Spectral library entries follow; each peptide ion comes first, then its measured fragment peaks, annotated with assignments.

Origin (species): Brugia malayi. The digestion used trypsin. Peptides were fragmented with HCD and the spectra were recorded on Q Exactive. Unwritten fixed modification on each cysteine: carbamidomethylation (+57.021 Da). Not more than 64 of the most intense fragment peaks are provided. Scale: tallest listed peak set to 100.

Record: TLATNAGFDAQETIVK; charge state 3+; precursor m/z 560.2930
101.0709	11	imm(Q)
103.0541	5	?
110.0710	2	?
120.0805	100	imm(F)
129.0656	2	internal AG
129.1017	8	y1-H2O
130.0858	15	y1-NH3
141.0652	2	?
142.1221	3	?
143.1175	6	?
147.1122	19	y1
155.0811	2	internal AT-H2O
159.0756	9	internal DA-CO
173.0914	3	internal AT
173.1277	8	?
177.1016	7	internal GF-CO
181.0600	2	?
186.0864	7	internal NA
187.0704	7	internal DA
187.1433	61	a2
200.1019	6	internal AQ
201.1226	7	?
205.0964	2	internal GF
213.0860	8	?
215.1381	21	b2
216.0967	7	internal TN
226.0808	5	?
240.0965	2	internal QE-H2O
241.0810	6	?
246.1802	15	y2
258.1073	2	internal QE
263.1013	6	internal FD
269.1233	6	internal ATN-H2O
272.1584	2	?
286.1748	9	b3
286.6540	6	?
287.1342	6	internal ATN
315.1647	4	?
320.1226	2	internal GFD
326.1689	2	internal ETI-H2O
341.1431	6	internal QET-H2O
344.1791	3	internal ETI
359.1545	5	internal QET
377.9152	3	?
391.1587	3	internal AGFD
460.3103	9	y4
466.2264	2	?
483.2550	5	b5-H2O
501.2632	5	b5
554.2904	2	y10++
589.3522	12	y5
594.2844	5	?
611.3107	3	b7-H2O
612.2975	5	b7-NH3
629.3200	5	b7
700.3838	5	y6-NH3
717.4133	13	y6
748.4423	3	?
788.4457	10	y7
886.4490	2	y8-NH3
903.4734	16	y8
1050.5367	5	y9
1107.5592	5	y10
1478.0024	2	?
How sure: near certain

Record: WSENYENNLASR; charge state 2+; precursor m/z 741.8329
101.0710	5	?
102.0550	8	imm(E)
110.0712	14	?
112.0868	6	imm(R-NH3)
116.0704	6	?
117.0571	5	?
120.0805	11	?
129.1018	9	?
130.0648	62	?
132.0804	33	?
136.0753	35	imm(Y)
141.1017	9	?
142.0647	7	?
143.1174	6	?
147.1123	7	?
156.0803	11	?
158.0918	11	y1-NH3
159.0911	100	imm(W)
169.0966	8	?
170.0593	24	?
171.1123	8	?
175.1183	26	y1
181.0602	6	?
183.0910	9	?
185.1279	15	internal LA
216.0975	6	internal EN-CO
217.0811	6	internal SE
226.0813	12	internal EN-H2O
228.1120	8	?
229.0940	9	internal NN
239.0803	6	?
242.1491	9	?
244.0919	11	internal EN
246.1225	7	a2
250.1168	8	?
256.1069	8	b2-H2O
256.1645	15	?
257.0907	17	?
262.1501	19	y2
274.1175	11	b2
279.1324	6	?
282.1800	7	?
285.1548	7	?
313.1852	6	?
327.2014	10	?
333.1867	26	y3
358.1370	5	internal ENN
385.1488	11	b3-H2O
398.2376	8	?
426.2687	7	?
446.2708	13	y4
497.3065	11	?
560.3113	15	y5
610.3895	10	?
630.3177	7	?
635.2411	7	?
674.3553	31	y6
733.3174	14	p-NH3++
744.3611	6	?
803.3971	40	y7
966.4594	20	y8
1080.5035	21	y9
1209.5443	14	y10
1296.5753	16	y11
How sure: near certain

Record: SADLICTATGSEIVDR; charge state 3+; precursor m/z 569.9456
101.0708	8	?
102.0550	12	imm(E)
116.0705	8	?
120.0802	8	?
125.0705	7	?
127.0497	5	?
131.0810	100	a2
131.1174	6	?
133.0424	19	imm(C(cam))
136.0751	10	?
145.0964	7	internal TA-CO
153.0651	9	?
158.0916	8	y1-NH3
159.0756	65	b2
171.0755	12	?
173.0912	8	internal TA
175.1181	68	y1
187.1432	55	?
189.0681	7	?
199.1795	14	?
201.1224	38	internal DL-CO
212.1018	6	?
215.1381	19	?
217.0808	8	internal SE
228.0968	7	?
229.1174	24	internal DL
234.0898	8	internal CT-CO
246.1072	6	a3
256.0908	14	b3-H2O
262.0843	8	internal CT
273.1174	11	y2-NH3
274.1019	91	b3
276.1784	6	?
290.1447	19	y2
300.1535	7	internal ADL
315.1104	9	?
326.6672	11	?
342.1640	6	?
342.2003	10	internal DLI
359.1901	19	a4
369.1747	7	b4-H2O
372.1866	6	y3-NH3
387.1849	33	b4
389.2122	46	y3
472.2738	7	a5
500.2674	12	b5
502.2961	47	y4
515.7579	6	y10-H2O++
586.7670	6	?
595.7732	10	y11-H2O++
604.7804	6	y11++
631.3381	17	y5
652.3181	7	y12-H2O++
652.8141	8	y12-NH3++
689.4030	7	?
718.3686	20	y6
775.3911	52	y7
858.4266	8	y8-H2O
876.4383	45	y8
923.5045	27	?
929.4622	9	y9-H2O
947.4750	12	y9
1030.5122	12	y10-H2O
1048.5172	6	y10
How sure: near certain

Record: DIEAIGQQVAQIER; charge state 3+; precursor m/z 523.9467
101.0709	15	imm(Q)
102.0550	6	imm(E)
112.0868	3	imm(R-NH3)
116.0704	4	?
120.0805	11	?
129.0655	8	?
129.1019	5	?
136.0751	8	?
141.1017	7	?
143.1174	3	internal IG-CO
147.1125	4	?
155.0808	4	?
156.1014	11	?
157.1329	8	internal AI-CO
158.0916	4	y1-NH3
169.0601	5	?
171.1119	4	internal IG
173.0914	9	internal EA-CO
173.1277	7	?
175.1183	21	y1
183.0756	6	internal EA-H2O
183.1121	9	?
185.1278	3	internal AI
186.0866	13	internal GQ
196.1432	3	?
197.1276	5	?
199.1798	13	?
200.1023	11	internal AQ
201.0862	8	internal EA
201.1226	100	a2
204.1333	3	?
215.1385	4	internal IE-CO
227.1745	7	?
229.1173	25	b2
240.0967	4	?
243.1330	5	internal IE
244.1278	3	?
268.1642	5	?
269.1234	4	?
287.1335	4	y2-NH3
296.1587	4	internal IEA-H2O
297.1180	6	?
299.1700	8	internal IGQ
304.1603	6	y2
314.1447	5	internal GQQ
314.1679	3	internal IEA
358.1591	15	b3
362.2022	3	?
400.2162	3	y3-NH3
417.2438	10	y3
429.1960	18	b4
527.2903	3	y4-H2O
528.2733	3	y4-NH3
542.2803	5	b5
545.3015	13	y4
616.3386	44	y5
705.3937	3	?
715.4064	18	y6
818.4772	3	?
819.4807	7	?
826.4361	3	y7-NH3
843.4646	8	y7
855.4157	3	b8
1028.5455	7	y9
How sure: near certain